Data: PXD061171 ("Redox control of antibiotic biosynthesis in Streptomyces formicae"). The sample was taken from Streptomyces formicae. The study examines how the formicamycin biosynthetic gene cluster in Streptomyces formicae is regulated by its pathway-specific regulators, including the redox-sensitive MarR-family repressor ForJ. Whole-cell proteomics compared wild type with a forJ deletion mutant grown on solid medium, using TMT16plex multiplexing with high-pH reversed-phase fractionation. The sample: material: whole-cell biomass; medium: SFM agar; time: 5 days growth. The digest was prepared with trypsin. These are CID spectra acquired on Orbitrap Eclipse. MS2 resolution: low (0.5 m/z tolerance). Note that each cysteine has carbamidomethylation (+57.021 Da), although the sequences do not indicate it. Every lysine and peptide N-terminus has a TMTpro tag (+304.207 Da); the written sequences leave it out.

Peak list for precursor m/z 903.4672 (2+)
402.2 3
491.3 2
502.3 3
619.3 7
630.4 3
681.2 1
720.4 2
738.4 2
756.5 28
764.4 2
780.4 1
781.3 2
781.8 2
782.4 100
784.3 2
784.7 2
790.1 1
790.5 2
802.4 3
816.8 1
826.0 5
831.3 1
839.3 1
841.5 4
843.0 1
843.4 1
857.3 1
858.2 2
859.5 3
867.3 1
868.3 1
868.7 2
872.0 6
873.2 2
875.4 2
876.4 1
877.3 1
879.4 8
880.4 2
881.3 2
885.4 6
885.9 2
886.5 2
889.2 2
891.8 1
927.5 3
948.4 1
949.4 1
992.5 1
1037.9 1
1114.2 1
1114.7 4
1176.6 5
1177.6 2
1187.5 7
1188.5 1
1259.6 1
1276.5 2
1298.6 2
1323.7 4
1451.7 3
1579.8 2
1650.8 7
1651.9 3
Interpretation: WQPYPTVFQQAH (90%)
Calculated mass: 1804.9221 Da | Precursor mass error: -1.3 ppm | Intensity explained: 22% | Source protein: Alkaline phosphodiesterase I / Nucleotide pyrophosphatase (KY5_5980, A0A291QHG6) | Location: 149-160 | Protein's organism: Streptomyces formicae | Neutral mass: 1804.920 Da | Cleavage: one end was not made by the enzyme | Residues the ladder does not order: P3-Y4, P5-V7
Annotation:
m/z 491.3: b1
m/z 619.3: b2
m/z 630.4: y5
m/z 879.4: b4
m/z 880.4: b4 isotope
m/z 927.5: y8
m/z 1176.6: b7
m/z 1177.6: b7 isotope
m/z 1187.5: y10
m/z 1188.5: y10 isotope
m/z 1298.6: y11-NH3
m/z 1323.7: b8
m/z 1451.7: b9
m/z 1579.8: b10
m/z 1650.8: b11
m/z 1651.9: b11 isotope